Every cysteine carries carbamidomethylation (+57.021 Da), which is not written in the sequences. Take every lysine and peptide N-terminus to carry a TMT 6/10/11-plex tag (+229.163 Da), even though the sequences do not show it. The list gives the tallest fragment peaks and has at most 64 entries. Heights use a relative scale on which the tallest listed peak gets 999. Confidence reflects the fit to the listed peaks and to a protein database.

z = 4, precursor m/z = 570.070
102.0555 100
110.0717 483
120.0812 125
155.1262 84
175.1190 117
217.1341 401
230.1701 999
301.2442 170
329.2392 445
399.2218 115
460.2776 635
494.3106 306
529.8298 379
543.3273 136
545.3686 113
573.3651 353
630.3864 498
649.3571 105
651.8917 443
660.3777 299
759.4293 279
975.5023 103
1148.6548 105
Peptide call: VMLGETDPFASKPGTIR (99%)
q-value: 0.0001 | Organism: Danio rerio
Peak labels: 230.1701 -> cleaved tag, 460.2776 -> b2, 630.3864 -> b4, 329.2392 -> b1, 651.8917 -> y10^2, 529.8298 -> y8^2, 573.3651 -> b3, 494.3106 -> y7^2, 759.4293 -> b5, 301.2442 -> a1, 543.3273 -> y5, 120.0812 -> imm F, 175.1190 -> y1, 545.3686 -> a3, 975.5023 -> b7, 102.0555 -> imm E

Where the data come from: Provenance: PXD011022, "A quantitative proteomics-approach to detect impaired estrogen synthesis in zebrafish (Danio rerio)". Sample source (organism): Danio rerio. Recorded for this sample: material: liver; time: 21 days exposure. Peptides were produced with trypsin as the protease. Source instrument: Q Exactive.